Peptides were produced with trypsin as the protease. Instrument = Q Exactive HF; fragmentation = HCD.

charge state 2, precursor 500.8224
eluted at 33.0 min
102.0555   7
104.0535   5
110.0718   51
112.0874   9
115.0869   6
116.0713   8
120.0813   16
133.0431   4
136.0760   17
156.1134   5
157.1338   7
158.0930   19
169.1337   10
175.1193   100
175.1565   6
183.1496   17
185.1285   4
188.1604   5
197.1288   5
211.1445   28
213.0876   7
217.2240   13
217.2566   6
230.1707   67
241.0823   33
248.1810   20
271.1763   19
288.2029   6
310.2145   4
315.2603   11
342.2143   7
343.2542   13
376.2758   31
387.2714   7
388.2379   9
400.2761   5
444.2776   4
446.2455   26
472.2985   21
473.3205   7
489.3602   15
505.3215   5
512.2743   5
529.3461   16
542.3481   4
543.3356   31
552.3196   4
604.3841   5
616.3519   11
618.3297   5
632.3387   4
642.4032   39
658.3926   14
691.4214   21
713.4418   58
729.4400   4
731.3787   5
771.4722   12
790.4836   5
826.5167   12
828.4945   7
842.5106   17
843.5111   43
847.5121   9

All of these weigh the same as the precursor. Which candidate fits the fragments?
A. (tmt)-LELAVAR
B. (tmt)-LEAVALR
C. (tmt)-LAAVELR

B: (tmt)-LEAVALR. Matched b and y fragment ions: 6 for A, 10 for B and 6 for C.

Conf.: 0.99
Peak labels: 175.1193 -> y1+, 230.1707 -> tag ion, 713.4418 -> b5+, 642.4032 -> b4+, 543.3356 -> b3+, 472.2985 -> b2+, 158.0930 -> y1-NH3+, 271.1763 -> y2-NH3+, 529.3461 -> y5+, 658.3926 -> y6+, 343.2542 -> b1+, 826.5167 -> b6+, 315.2603 -> a1+, 112.0874 -> imm R-NH3, 342.2143 -> y3-NH3+, 102.0555 -> imm E, 288.2029 -> y2+